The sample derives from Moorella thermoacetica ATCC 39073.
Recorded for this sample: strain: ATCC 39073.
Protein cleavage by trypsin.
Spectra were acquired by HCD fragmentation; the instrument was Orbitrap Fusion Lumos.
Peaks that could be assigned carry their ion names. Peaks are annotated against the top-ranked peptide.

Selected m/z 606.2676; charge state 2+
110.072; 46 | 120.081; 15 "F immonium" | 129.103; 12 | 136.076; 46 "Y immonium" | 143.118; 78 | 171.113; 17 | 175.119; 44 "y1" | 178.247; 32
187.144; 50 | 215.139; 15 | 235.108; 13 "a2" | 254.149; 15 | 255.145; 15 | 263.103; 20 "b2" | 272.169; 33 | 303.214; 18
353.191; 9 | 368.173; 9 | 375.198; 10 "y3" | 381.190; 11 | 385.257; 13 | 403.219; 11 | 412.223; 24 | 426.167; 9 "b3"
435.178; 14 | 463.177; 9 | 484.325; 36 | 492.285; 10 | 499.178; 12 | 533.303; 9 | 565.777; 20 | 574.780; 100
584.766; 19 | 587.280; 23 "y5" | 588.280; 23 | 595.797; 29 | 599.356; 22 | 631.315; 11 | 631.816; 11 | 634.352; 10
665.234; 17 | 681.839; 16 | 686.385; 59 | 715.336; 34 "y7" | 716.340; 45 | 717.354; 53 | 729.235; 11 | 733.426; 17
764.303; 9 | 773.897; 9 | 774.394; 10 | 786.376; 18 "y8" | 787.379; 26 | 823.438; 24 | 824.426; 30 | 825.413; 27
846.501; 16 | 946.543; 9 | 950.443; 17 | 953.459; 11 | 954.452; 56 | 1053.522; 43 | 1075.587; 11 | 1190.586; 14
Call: FDYAGAPDAER - 0.80
Measured neutral mass: 1210.521 Da